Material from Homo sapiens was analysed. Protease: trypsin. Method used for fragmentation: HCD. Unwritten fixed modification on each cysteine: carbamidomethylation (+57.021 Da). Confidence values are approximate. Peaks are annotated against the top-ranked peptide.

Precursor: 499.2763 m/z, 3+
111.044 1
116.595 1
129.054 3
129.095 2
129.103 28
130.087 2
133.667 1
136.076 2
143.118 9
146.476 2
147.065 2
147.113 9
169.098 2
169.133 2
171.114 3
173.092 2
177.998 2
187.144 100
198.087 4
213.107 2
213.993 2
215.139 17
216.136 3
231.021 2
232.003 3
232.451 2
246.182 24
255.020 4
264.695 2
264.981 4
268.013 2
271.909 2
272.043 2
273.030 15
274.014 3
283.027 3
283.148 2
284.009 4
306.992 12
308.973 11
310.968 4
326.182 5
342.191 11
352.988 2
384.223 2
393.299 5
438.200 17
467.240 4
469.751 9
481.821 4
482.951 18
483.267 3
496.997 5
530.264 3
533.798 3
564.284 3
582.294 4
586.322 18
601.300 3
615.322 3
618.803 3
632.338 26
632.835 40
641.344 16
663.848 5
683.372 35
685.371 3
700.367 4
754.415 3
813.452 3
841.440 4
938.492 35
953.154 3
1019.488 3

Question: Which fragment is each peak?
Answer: 147.11 -> y1 +K, 246.18 -> y2 +V, 586.32 -> y5 +PQD, 683.37 -> y6 +P, 342.19 -> y6^2, 754.42 -> y7 +A, 841.44 -> y8 +S, 938.49 -> y9 +P, 469.75 -> y9^2, 533.80 -> y10^2 +K, 641.34 -> y12^2 +QS, 215.14 -> b2 +TL, 813.45 -> b8, 129.10 -> y1-H2O, 130.09 -> y1-NH3, 632.34 -> y12-H2O^2, 632.84 -> y12-NH3^2, 187.14 -> a2, 169.10 -> internal AP, 216.14 -> internal SK, 384.22 -> internal KPSA, 438.20 -> internal PPQD

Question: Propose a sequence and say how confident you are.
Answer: TLQSKPSAPPQDVK (high, 99%)

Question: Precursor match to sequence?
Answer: The m/z should be 499.2753 in theory, so the error is +1.9 ppm.

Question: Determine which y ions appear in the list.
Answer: y1, y2, y5, y6, y7, y8, y9, y10 and y12.

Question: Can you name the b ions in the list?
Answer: b2 and b8.

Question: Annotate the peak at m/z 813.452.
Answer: m/z 813.452 is due to b8, that is, the first 8 residues (TLQSKPSA), charge 1+.